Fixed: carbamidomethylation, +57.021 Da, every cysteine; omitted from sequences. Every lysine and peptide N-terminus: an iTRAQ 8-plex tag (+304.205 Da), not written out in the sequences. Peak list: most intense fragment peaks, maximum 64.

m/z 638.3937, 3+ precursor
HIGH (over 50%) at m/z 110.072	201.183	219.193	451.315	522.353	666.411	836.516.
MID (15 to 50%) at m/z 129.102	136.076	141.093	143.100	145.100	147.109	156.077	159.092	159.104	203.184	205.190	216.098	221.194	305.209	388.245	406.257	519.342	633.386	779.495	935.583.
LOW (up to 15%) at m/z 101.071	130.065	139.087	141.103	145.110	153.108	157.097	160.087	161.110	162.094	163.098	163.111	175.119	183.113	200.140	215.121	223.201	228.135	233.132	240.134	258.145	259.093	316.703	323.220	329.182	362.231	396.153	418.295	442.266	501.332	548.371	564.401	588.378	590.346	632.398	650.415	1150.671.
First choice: TLFLGVTNLQAK (high, 99%)
Elemental formula: C74[13C]14H149N21[15N]2O23; Intensity explained: 40%; Bond coverage: 10 of 11; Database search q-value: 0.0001; Source protein: Collagen alpha-1(XIV) chain (COL14A1, Q05707); Protein positions: 917-928; Observed mass: 1912.159 Da
Peak identities: immonium Q 101.07, int(GVT-H2O) 240.13, int(GVT) 258.15, cleaved tag 305.21, int(TNL) 329.18, b1 406.26, y1 451.32, b2-H2O 501.33, b2 519.34, y2 522.35, y3-H2O 632.40, y3-NH3 633.39, y3 650.42, b3 666.41, b4 779.50, b5 836.52, b6 935.58, b8 1150.67

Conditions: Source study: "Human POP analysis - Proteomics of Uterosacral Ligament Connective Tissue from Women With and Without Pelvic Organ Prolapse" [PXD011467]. Organism(s): Homo sapiens. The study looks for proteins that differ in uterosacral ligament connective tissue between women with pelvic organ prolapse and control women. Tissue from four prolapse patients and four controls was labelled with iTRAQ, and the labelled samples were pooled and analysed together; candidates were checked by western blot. Sample details: material: uterosacral ligament connective tissue. Digestion protease: trypsin. The instrument in this experiment was Q Exactive.